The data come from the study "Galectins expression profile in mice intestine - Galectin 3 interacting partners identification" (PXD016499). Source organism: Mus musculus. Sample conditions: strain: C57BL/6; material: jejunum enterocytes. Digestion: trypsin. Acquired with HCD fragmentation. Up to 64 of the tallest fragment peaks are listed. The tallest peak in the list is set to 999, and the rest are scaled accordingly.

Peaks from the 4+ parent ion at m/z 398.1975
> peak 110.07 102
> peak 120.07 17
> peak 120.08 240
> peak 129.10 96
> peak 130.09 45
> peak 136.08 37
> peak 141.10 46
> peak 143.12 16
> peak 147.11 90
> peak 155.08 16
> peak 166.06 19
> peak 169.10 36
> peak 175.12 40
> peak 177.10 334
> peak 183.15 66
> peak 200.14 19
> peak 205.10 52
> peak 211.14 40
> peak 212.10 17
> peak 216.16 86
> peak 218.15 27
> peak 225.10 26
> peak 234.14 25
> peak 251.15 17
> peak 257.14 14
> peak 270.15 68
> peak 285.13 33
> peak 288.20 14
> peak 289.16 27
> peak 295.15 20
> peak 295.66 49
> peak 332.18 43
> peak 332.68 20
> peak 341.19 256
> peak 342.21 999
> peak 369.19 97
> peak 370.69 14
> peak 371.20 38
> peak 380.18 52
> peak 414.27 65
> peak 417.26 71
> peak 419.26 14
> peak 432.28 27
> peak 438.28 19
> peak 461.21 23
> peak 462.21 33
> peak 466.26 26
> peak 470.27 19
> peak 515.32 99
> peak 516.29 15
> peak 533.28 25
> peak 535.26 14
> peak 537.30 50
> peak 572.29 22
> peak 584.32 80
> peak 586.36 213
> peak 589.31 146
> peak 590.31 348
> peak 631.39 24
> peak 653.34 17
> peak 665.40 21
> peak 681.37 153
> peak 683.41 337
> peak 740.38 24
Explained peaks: 175.12 y1 +R | 288.20 y2 +L | 516.29 y4 +NN | 653.34 y5 +H | 740.38 y6 +S | 370.69 y6++ | 285.13 b2 +FH | 257.14 a2 | 110.07 imm. H | 120.08 imm. F
Call: FHNLNSHSHNNLR (confidence 90%)
Modifications: none
Chemical formula: C67H100N26O20
Theoretical neutral mass: 1588.7607 Da
Precursor error: +0.1 ppm
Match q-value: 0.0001
From protein: Opioid growth factor receptor (Ogfr, Q99PG2)
Position in protein: 190-202
Observed mass: 1588.761 Da
Residues whose order the peaks leave open: F1-H2, N3-H7